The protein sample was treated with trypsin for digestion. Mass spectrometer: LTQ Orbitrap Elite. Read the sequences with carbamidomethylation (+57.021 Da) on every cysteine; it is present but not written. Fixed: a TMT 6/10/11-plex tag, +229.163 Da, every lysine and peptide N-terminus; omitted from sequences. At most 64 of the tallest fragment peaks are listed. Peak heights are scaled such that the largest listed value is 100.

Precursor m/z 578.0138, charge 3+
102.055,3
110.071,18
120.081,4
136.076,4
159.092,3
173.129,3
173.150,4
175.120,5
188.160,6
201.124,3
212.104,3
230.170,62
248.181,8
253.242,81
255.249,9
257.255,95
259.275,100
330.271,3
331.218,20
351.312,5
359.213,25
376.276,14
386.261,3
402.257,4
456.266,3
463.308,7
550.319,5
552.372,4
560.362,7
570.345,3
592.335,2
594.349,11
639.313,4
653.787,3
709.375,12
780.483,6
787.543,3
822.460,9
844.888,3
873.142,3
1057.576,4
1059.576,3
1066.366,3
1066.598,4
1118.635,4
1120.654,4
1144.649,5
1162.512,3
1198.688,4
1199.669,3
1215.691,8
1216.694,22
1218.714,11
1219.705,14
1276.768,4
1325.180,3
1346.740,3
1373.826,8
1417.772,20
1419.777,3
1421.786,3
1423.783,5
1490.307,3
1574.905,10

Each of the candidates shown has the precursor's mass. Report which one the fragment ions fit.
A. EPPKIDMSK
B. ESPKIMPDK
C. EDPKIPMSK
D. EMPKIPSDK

Candidate A. Per candidate, the matched b and y ions number 9 for A, 3 for B, 5 for C and 3 for D.

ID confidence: confident
Interpreted peaks: 102.055 = Imm-E; 230.170 = cleaved tag; 331.218 = a1; 359.213 = b1; 376.276 = y1; 456.266 = b2; 463.308 = y2; 594.349 = y3; 709.375 = y4; 822.460 = y5; 1276.768 = y7; 1373.826 = y8